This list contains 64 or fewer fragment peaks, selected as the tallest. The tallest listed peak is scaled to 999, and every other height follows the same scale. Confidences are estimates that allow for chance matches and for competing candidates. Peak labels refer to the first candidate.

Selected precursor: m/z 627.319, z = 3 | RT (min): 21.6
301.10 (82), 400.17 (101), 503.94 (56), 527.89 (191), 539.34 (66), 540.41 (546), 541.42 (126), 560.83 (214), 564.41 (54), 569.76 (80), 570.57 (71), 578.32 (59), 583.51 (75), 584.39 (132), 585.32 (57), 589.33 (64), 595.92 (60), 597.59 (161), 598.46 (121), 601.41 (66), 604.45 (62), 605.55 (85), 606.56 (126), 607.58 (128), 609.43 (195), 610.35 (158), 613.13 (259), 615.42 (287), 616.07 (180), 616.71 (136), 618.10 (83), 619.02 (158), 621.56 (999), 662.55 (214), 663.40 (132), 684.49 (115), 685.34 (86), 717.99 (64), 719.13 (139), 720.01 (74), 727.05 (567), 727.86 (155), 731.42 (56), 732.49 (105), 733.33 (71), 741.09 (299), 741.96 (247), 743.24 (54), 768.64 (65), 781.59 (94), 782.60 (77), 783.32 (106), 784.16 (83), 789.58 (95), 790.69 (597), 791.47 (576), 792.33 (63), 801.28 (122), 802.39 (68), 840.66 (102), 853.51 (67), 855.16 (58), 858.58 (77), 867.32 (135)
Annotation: 400.17: y3+, 584.39: y5+, 801.28: y7+, 727.05: y15++, 613.13: b7+, 540.41: b13++, 741.09: b17++, 621.56: prec-H2O+++, 585.32: y5+ 13C, 802.39: y7+ 13C
First choice: QAGIGGEPVAAGAGC(+57.02)SPRPK - about even

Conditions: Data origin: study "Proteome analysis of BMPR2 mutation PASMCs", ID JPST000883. In terms of species, the sample is from Mus musculus. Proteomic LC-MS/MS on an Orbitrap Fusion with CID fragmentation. The sample: material: pulmonary artery smooth muscle cells; treatment: hypoxia. Enzymatic digestion was performed using trypsin. Data acquired on Orbitrap Fusion ETD. Fragments were measured at unit resolution, so match them within 0.5 m/z.